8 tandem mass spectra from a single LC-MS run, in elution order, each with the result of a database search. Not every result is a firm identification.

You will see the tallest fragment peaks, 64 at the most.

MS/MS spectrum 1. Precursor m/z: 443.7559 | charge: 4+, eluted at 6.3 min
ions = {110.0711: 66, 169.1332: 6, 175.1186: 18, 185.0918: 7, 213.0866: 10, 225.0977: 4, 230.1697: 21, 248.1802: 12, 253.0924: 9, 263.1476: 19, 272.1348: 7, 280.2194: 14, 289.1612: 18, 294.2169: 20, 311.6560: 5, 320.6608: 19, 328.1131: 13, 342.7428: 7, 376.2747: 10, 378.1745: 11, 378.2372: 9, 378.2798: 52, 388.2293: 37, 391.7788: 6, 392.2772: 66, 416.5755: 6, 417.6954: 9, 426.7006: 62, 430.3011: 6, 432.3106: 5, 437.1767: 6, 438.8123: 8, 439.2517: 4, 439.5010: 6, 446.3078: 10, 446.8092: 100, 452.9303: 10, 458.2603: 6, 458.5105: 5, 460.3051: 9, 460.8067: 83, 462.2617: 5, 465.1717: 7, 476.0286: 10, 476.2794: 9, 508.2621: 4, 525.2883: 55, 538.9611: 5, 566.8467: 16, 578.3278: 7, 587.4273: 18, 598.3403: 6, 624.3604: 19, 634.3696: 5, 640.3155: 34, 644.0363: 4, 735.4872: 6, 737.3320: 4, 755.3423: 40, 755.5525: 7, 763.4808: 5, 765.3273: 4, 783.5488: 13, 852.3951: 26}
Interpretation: [+229.1629]-K[+229.1629]PVHPN[+0.9840]DHVNR (very high)
Calculated mass: 1770.9895 Da
Share of listed intensity explained: 71%
Bonds covered: 10 of 10
Peak labels: y(1) = 175.1186, y(2) = 289.1612, y(3) = 388.2293, y(4) = 525.2883, y(4)++ = 263.1476, y(5) = 640.3155, y(5)++ = 320.6608, y(6) = 755.3423, y(6)++ = 378.1745, y(7) = 852.3951, y(7)++ = 426.7006, b(1) = 587.4273, b(1)++ = 294.2169, b(2)++ = 342.7428, b(3) = 783.5488, b(3)++ = 392.2772, b(4)++ = 460.8067, b(6)++ = 566.8467, b(6)+++ = 378.2372, b(7)++ = 624.3604, b(7)+++ = 416.5755, b(8)+++ = 462.2617, y(2)-NH3 = 272.1348, y(4)-NH3 = 508.2621, y(5)-H2O++ = 311.6560, y(6)-H2O = 737.3320, y(7)-H2O++ = 417.6954, a(3) = 755.5525, precursor-H2O++++ = 439.2517, precursor-NH3++++ = 439.5010, PN[+0.9840]-CO internal = 185.0918, PN[+0.9840] internal = 213.0866, DH-CO internal = 225.0977, DH internal = 253.0924, PN[+0.9840]D internal = 328.1131, HPN[+0.9840]D internal = 465.1717, Imm-H = 110.0711, cleaved tag = 230.1697

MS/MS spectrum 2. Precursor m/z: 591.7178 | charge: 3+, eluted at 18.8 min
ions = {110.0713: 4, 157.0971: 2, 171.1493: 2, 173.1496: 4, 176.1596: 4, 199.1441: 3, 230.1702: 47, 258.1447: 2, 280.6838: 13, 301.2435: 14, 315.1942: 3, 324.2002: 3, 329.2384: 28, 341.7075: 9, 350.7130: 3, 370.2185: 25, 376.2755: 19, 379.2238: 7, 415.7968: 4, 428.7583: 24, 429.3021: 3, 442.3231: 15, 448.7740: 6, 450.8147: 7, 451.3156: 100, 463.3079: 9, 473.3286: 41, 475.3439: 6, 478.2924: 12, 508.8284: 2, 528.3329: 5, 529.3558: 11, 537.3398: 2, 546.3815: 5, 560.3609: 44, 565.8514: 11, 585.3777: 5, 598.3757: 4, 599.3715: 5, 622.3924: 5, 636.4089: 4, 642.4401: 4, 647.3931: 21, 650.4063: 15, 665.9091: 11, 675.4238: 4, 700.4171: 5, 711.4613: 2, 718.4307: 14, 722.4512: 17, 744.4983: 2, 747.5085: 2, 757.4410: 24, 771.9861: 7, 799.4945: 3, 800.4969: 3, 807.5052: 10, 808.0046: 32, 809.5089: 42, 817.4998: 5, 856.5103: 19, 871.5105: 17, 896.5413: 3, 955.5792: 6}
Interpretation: [+229.1629]-VLSIGGDAK[+229.1629]PK[+229.1629] via the M+1 peak (high)
Calculated mass: 1771.1176 Da
Share of listed intensity explained: 48%
Bonds covered: 10 of 10
Peak labels: y(1) = 376.2755, y(2) = 473.3286, y(3)++ = 415.7968, y(4)++ = 451.3156, y(5)++ = 508.8284, y(6)++ = 537.3398, y(7)++ = 565.8514, y(8)++ = 622.3924, y(9)++ = 665.9091, y(10)++ = 722.4512, b(1) = 329.2384, b(2) = 442.3231, b(3) = 529.3558, b(4) = 642.4401, b(7) = 871.5105, b(9)++ = 650.4063, y(6)-H2O++ = 528.3329, a(1) = 301.2435, precursor-H2O+++ = 585.3777, SIG internal = 258.1447, AK[+229.1629] internal = 429.3021, cleaved tag = 230.1702

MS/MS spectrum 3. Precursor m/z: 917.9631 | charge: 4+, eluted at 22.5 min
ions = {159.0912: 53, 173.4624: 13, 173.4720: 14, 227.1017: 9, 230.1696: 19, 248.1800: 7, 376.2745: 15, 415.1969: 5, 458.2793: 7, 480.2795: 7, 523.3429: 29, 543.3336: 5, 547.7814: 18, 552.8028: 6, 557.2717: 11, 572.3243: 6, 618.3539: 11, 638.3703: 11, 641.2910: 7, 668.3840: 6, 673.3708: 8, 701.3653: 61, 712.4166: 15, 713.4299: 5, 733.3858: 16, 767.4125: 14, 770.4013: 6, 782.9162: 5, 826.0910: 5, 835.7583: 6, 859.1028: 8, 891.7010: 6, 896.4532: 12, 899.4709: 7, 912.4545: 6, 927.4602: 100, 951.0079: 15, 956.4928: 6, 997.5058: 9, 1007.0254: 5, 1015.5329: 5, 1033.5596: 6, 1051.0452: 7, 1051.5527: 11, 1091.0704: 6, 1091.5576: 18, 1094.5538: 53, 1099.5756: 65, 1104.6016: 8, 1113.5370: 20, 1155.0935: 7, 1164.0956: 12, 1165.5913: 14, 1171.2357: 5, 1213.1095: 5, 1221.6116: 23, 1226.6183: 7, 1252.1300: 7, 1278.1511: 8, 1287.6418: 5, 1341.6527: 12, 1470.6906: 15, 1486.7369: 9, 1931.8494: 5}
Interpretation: [+229.1629]-VENEPEWLDEPAEGK[+229.1629]PSHAPTEEDFK[+229.1629] via the M+1 peak (very high)
Calculated mass: 3666.8298 Da
Share of listed intensity explained: 82%
Bonds covered: 20 of 25
Peak labels: y(1) = 376.2745, y(2) = 523.3429, y(3) = 638.3703, y(4) = 767.4125, y(5) = 896.4532, y(6) = 997.5058, y(7) = 1094.5538, y(7)++ = 547.7814, y(8) = 1165.5913, y(11) = 1486.7369, y(13)++ = 951.0079, y(14)++ = 1015.5329, y(15)++ = 1051.0452, y(16)++ = 1099.5756, y(16)+++ = 733.3858, y(17)++ = 1164.0956, y(18)++ = 1221.6116, y(19)++ = 1278.1511, b(2) = 458.2793, b(3) = 572.3243, b(4) = 701.3653, b(6) = 927.4602, b(7) = 1113.5370, b(8) = 1226.6183, b(9) = 1341.6527, b(10) = 1470.6906, b(15)++ = 1091.5576, b(18)++ = 1252.1300, b(19)++ = 1287.6418, y(14)-NH3++ = 1007.0254, y(16)-NH3++ = 1091.0704, y(17)-H2O++ = 1155.0935, a(4) = 673.3708, a(6) = 899.4709, EP internal = 227.1017, WLD internal = 415.1969, PEWLD internal = 641.2910, PAEGK[+229.1629] internal = 712.4166, Imm-W = 159.0912, cleaved tag = 230.1696, y(15)++ iso1 = 1051.5527

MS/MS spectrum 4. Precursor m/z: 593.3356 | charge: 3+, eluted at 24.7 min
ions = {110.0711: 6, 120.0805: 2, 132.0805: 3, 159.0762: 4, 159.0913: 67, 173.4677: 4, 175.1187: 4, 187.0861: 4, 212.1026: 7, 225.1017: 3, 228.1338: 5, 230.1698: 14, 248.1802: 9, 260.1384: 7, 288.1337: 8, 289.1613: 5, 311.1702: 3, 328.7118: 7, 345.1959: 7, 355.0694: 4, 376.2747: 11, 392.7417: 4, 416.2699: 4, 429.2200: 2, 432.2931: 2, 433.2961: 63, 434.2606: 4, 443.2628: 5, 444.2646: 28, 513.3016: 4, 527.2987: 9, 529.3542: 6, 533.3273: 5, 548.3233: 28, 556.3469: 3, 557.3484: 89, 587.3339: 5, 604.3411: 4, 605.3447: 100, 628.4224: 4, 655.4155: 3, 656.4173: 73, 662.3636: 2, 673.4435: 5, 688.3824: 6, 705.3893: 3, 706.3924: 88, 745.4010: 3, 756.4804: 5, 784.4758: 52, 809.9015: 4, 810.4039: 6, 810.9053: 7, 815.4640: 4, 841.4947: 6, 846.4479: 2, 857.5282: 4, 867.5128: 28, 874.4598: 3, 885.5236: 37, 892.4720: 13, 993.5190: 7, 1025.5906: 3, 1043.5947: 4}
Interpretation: [+229.1629]-DVIVQTWTGDGK[+229.1629] via the M+1 peak (very high)
Calculated mass: 1775.9823 Da
Share of listed intensity explained: 83%
Bonds covered: 11 of 11
Peak labels: y(1) = 376.2747, y(2) = 433.2961, y(3) = 548.3233, y(4) = 605.3447, y(5) = 706.3924, y(6) = 892.4720, y(7) = 993.5190, b(1) = 345.1959, b(2) = 444.2646, b(3) = 557.3484, b(4) = 656.4173, b(5) = 784.4758, b(6) = 885.5236, y(4)-H2O = 587.3339, y(5)-H2O = 688.3824, y(6)-H2O = 874.4598, b(6)-H2O = 867.5128, a(2) = 416.2699, a(3) = 529.3542, a(4) = 628.4224, a(5) = 756.4804, a(6) = 857.5282, TG internal = 159.0762, VQ internal = 228.1338, TW-CO internal = 260.1384, TW internal = 288.1337, Imm-W = 159.0913, cleaved tag = 230.1698

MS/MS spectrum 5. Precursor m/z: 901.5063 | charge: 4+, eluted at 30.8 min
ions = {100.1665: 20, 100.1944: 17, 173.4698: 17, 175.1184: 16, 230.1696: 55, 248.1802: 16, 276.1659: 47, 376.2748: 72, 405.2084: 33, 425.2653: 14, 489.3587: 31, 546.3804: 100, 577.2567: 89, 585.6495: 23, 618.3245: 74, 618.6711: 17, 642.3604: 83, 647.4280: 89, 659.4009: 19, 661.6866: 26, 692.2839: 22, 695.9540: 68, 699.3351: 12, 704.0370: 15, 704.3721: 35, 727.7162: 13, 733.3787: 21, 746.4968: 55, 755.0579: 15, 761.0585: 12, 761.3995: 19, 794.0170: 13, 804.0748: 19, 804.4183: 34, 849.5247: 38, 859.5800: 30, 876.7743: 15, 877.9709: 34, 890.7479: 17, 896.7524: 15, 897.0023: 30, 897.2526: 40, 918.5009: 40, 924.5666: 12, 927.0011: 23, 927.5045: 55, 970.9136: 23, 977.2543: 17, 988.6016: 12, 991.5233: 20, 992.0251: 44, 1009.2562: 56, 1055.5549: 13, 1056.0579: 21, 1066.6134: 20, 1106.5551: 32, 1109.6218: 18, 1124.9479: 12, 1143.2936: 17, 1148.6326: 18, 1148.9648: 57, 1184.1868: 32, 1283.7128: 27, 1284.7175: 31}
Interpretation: [+229.1629]-FK[+229.1629]DALK[+229.1629]PVFNQLYDSVK[+229.1629]N[+0.9840]GDETR via the M+1 peak (high)
Calculated mass: 3600.9963 Da
Share of listed intensity explained: 41%
Bonds covered: 11 of 22
Peak labels: y(1) = 175.1184, y(2) = 276.1659, y(3) = 405.2084, y(5) = 577.2567, y(6) = 692.2839, y(9)++ = 618.3245, y(17)++ = 1106.5551, y(20)+++ = 918.5009, b(3) = 849.5247, b(3)++ = 425.2653, b(6)++ = 695.9540, b(8)++ = 794.0170, b(10)++ = 924.5666, b(11)++ = 988.6016, b(11)+++ = 659.4009, b(14)++ = 1184.1868, b(17)+++ = 970.9136, b(18)+++ = 1009.2562, b(20)+++ = 1066.6134, b(21)+++ = 1109.6218, b(22)+++ = 1143.2936, precursor-H2O++++ = 896.7524, precursor-NH3++++ = 897.0023, cleaved tag = 230.1696, precursor-NH3++++ iso1 = 897.2526

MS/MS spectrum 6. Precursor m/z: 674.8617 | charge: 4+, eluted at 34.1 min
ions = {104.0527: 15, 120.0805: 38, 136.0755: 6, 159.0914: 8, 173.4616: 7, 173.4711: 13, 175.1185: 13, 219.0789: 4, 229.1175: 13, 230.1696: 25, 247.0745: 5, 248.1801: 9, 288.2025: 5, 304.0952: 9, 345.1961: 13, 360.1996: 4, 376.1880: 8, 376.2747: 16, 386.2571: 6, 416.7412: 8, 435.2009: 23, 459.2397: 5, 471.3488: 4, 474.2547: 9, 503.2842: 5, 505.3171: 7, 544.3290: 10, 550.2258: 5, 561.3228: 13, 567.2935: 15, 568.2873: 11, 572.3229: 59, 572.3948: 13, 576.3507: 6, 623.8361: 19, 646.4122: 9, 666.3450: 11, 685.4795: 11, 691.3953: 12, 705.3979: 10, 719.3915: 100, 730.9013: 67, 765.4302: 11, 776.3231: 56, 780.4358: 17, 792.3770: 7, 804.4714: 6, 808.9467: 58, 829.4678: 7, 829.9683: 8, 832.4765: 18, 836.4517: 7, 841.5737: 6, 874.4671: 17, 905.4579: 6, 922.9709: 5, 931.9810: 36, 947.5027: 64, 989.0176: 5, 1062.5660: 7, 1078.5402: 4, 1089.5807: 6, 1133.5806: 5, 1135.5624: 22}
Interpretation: [+229.1629]-N[+0.9840]GGLFIDMGVLTLK[+229.1629]PEDMER via the M+2 peak (high)
Calculated mass: 2693.4174 Da
Share of listed intensity explained: 77%
Bonds covered: 15 of 19
Peak labels: y(1) = 175.1185, y(3) = 435.2009, y(4) = 550.2258, y(6) = 776.3231, y(7) = 1133.5806, y(7)++ = 567.2935, y(8)++ = 623.8361, y(10)++ = 730.9013, y(11)++ = 780.4358, y(12)++ = 808.9467, y(13)++ = 874.4671, y(14)++ = 931.9810, b(1) = 345.1961, b(3) = 459.2397, b(4) = 572.3229, b(5) = 719.3915, b(6) = 832.4765, b(7) = 947.5027, b(8) = 1078.5402, b(9) = 1135.5624, y(14)-H2O++ = 922.9709, a(4) = 544.3290, a(5) = 691.3953, DM-CO internal = 219.0789, ID internal = 229.1175, DM internal = 247.0745, DMG internal = 304.0952, FID internal = 376.1880, LK[+229.1629] internal = 471.3488, TLK[+229.1629] internal = 572.3948, LTLK[+229.1629] internal = 685.4795, Imm-M = 104.0527, Imm-F = 120.0805, cleaved tag = 230.1696

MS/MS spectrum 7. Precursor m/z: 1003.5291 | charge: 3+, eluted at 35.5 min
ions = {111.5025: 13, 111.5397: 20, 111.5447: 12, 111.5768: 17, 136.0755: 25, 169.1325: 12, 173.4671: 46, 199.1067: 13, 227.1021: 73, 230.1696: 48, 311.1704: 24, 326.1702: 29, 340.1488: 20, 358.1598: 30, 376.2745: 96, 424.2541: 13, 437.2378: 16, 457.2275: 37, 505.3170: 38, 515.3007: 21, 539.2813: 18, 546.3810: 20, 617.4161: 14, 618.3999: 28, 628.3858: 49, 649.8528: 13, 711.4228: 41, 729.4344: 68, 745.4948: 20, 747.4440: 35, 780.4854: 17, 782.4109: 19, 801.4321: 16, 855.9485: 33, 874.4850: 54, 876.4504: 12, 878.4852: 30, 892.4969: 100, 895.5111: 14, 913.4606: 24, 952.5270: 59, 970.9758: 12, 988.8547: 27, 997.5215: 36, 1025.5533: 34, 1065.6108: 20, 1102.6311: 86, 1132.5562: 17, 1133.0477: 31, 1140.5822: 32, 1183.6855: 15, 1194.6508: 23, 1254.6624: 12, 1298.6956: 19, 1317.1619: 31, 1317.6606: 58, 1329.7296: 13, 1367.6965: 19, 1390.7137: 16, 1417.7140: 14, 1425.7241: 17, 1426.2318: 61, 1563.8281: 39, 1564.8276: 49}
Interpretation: [+229.1629]-K[+229.1629]GTPPEDDFLGNLETLFYDK[+229.1629], carrying a sodium ion in place of a proton (+21.982 Da) at an undetermined site (low)
Peak labels: y(1) = 376.2745, y(4) = 801.4321, y(11) = 1563.8281, y(11)++ = 782.4109, y(12)++ = 855.9485, y(13)++ = 913.4606, y(14)++ = 970.9758, y(17)++ = 1132.5562, b(3) = 745.4948, b(7) = 1183.6855, b(8) = 1298.6956, b(8)++ = 649.8528, b(14)++ = 997.5215, b(19)++ = 1317.1619, Imm-Y = 136.0755, cleaved tag = 230.1696, b(19)++ iso1 = 1317.6606, y(11) iso1 = 1564.8276

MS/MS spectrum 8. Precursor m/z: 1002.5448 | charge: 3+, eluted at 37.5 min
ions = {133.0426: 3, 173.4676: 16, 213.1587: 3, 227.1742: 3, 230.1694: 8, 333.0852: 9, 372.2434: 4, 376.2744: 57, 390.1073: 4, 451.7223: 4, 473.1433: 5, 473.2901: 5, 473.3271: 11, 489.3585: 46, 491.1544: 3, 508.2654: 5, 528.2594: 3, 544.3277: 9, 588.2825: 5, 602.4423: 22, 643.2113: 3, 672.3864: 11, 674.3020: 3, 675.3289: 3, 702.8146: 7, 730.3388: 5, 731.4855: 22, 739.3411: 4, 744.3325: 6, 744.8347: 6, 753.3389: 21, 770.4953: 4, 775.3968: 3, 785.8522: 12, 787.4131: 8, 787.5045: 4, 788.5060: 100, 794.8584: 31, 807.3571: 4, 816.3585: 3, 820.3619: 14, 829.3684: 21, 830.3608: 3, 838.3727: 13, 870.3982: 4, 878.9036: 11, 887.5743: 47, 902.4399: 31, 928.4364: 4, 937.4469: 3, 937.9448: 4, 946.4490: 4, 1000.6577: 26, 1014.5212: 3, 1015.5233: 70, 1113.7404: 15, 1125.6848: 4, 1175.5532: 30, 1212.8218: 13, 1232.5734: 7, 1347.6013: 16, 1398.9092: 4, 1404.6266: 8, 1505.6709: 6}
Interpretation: [+229.1629]-AATAQDDIC[+57.0215]GDGTTSVVLLVGELLK[+229.1629] via the M+1 peak (very high)
Calculated mass: 3003.6204 Da
Share of listed intensity explained: 68%
Bonds covered: 21 of 24
Peak labels: y(1) = 376.2744, y(2) = 489.3585, y(3) = 602.4423, y(4) = 731.4855, y(5) = 788.5060, y(6) = 887.5743, y(7) = 1000.6577, y(8) = 1113.7404, y(11) = 1398.9092, b(2) = 372.2434, b(3) = 473.2901, b(4) = 544.3277, b(5) = 672.3864, b(6) = 787.4131, b(7) = 902.4399, b(8) = 1015.5233, b(9) = 1175.5532, b(10) = 1232.5734, b(11) = 1347.6013, b(12) = 1404.6266, b(13) = 1505.6709, y(5)-H2O = 770.4953, VL internal = 213.1587, LL internal = 227.1742, C[+57.0215]GD internal = 333.0852, C[+57.0215]GDG internal = 390.1073, Imm-C(cam) = 133.0426, cleaved tag = 230.1694

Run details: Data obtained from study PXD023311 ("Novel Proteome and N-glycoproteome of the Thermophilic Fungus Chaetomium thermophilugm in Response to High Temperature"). The sample is from Thermochaetoides thermophila. Sample details: strain: CGMCC 3.17990; material: mycelium; medium: CCM medium; time: 3 days growth; temperature: 30, 50 and 55 °C mixed in one TMT set; fraction: 2. The digest was prepared with trypsin. Mass spectrometer Q Exactive Plus, fragmentation HCD.